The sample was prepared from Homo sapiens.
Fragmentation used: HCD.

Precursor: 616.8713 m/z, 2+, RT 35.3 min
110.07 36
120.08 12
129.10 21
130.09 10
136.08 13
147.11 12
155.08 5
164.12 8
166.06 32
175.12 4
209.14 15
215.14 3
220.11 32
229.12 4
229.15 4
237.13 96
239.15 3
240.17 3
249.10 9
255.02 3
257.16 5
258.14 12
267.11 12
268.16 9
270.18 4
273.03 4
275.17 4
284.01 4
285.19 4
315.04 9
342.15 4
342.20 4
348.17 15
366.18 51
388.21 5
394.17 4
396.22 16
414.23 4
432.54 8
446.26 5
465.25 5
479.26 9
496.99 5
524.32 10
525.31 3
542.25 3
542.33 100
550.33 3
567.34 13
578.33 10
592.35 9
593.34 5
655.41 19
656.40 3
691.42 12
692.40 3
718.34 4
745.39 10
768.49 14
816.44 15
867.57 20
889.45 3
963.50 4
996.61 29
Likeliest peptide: VHEVLLPGLQK (prob. 0.99)
Mods: none
Chemical formula: C57H97N15O15
Monoisotopic mass: 1231.7289 Da
Error: -0.7 ppm
Bond coverage: 8 of 10
Protein's organism: Homo sapiens
Measured neutral mass: 1231.728 Da
Order not fixed by the main ion series: P7-L9
Labelled peaks: y5 = 542.33, b2 = 237.13, b3 = 366.18, H immonium = 110.07, y9 = 996.61, y1-H2O = 129.10, y8 = 867.57, y6 = 655.41, PGLQ internal = 396.22, b3-H2O = 348.17, a2 = 209.14, y7 = 768.49, y10 2+ = 567.34, b6 = 691.42, y2-NH3 = 258.14, y1 = 147.11, HE internal = 267.11, y1-NH3 = 130.09, b5 = 578.33, HEVL internal = 479.26, LPG internal = 268.16, HE-H2O internal = 249.10, PG internal = 155.08, b4 = 465.25, y2-H2O = 257.16, y2 = 275.17, EVL internal = 342.20, EV internal = 229.12, y5-NH3 = 525.31, a5 = 550.33